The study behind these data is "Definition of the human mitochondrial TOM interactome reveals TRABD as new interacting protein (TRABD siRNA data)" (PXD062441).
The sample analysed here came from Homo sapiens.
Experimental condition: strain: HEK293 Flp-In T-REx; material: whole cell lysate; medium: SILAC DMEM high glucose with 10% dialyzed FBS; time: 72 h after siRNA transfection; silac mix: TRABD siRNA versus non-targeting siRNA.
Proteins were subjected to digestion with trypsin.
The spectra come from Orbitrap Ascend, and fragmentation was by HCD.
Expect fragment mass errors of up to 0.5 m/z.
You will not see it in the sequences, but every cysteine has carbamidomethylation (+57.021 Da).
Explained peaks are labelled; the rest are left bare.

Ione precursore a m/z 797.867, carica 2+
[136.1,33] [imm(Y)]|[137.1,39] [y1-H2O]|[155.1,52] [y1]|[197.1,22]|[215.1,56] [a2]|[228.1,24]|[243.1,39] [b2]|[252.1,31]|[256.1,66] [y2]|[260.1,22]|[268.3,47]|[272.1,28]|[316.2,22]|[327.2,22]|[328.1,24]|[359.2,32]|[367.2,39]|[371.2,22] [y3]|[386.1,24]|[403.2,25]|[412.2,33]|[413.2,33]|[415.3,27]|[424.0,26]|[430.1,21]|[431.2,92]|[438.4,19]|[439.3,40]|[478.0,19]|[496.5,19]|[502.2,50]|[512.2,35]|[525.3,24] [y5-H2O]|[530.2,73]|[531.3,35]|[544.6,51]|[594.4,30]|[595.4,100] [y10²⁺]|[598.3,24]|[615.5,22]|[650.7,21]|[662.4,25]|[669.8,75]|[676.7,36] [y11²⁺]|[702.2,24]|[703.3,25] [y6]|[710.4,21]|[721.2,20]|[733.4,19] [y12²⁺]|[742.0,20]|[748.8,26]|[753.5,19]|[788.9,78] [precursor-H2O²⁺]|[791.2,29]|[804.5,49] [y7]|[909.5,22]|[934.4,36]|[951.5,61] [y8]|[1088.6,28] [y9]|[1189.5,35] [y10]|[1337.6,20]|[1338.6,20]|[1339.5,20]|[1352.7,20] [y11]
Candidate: EIYTHFTCATDTK[Label:13C(6)15N(2)], probability 0.99
Modified residues: a heavy SILAC label on K13
Molecular formula: C63[13C]6H103N15[15N]2O24S
Calculated mass: 1593.7225 Da
Matched intensity: 36%
Bond coverage: 10 of 12
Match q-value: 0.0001
Measured neutral mass: 1593.719 Da
Order not fixed by the main ion series: C8-T10